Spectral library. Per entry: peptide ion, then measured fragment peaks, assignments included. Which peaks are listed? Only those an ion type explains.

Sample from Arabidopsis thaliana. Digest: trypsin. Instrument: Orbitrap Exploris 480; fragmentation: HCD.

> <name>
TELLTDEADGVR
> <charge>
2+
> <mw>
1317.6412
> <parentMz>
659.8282
mz, INTENSITY, Ion
175.119, 353, y1
203.102, 522, a2
231.097, 1000, b2
330.164, 162, internal LTD
331.208, 333, y3
344.182, 370, b3
517.273, 86, y5
646.315, 192, y6
761.338, 267, y7
862.389, 861, y8
975.466, 374, y9
1088.559, 331, y10
Confidence: near certain

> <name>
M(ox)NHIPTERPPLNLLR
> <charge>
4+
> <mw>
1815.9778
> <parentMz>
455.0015
mz, INTENSITY, Ion
129.113, 177, imm R
158.092, 145, y1-NH3
175.118, 1000, y1
288.203, 294, y2
335.143, 182, b3-CH4SO
341.217, 147, internal LNL
399.141, 203, b3
401.287, 292, y3
515.328, 156, y4
554.332, 241, y9^2
596.345, 179, y10-NH3^2
604.859, 378, y10^2
653.383, 666, y11^2
822.522, 209, y7
Confidence: near certain